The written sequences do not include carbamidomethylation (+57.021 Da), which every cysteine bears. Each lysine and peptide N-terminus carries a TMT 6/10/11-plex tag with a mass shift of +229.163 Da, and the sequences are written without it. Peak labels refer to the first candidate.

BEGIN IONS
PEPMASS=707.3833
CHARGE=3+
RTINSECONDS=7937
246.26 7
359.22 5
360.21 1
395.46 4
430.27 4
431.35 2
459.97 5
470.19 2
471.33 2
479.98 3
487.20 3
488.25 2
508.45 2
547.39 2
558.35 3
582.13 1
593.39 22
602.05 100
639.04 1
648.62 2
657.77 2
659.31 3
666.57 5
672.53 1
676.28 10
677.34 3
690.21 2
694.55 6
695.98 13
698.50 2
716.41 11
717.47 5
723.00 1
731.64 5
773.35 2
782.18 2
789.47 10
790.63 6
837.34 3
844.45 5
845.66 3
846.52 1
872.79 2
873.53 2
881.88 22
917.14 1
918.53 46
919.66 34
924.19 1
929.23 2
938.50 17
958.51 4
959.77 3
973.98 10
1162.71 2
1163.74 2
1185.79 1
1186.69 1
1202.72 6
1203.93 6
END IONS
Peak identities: y2 at 246.26, y3 at 359.22, y3 13C at 360.21, y4 at 430.27, y4 13C at 431.35, y9++ at 479.98, b3 at 547.39, y5 at 558.35, y11++ at 602.05, y6 at 659.31, y12++ at 666.57, b4 at 676.28, b4 13C at 677.34, y7 at 716.41, y7 13C at 717.47, b5 at 789.47, b5 13C at 790.63, y8 at 844.45, b14++ at 881.88, b6 at 918.53, b6 13C at 919.66, y9 at 958.51, b16++ at 973.98, b8 at 1162.71, b8 13C at 1163.74, y11 at 1202.72
Assignment: GIFEIEPFNQGTQAIAR
Estimated confidence: high
PTMs: only the fixed ones | Monoisotopic mass: 2119.1265 Da | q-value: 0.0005 | Protein match: Phosphoglycerate kinase (PGK, A0SNX2) | Residues: 324-340 | Species: Paratrimastix pyriformis | Precursor neutral mass: 2119.128 Da | Peptide ends: one end was not made by the enzyme | Residues the ladder does not order: G1-F3, P7-F8

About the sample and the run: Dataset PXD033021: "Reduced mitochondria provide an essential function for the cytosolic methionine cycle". The sample was obtained from Paratrimastix pyriformis. Experimental condition: material: cells; tmt channels: differential centrifugation subcellular fractions (LOPIT). Protease: trypsin. Fragmentation was carried out by CID, with Orbitrap Fusion as the instrument. Fragment m/z values are accurate only to about 0.5.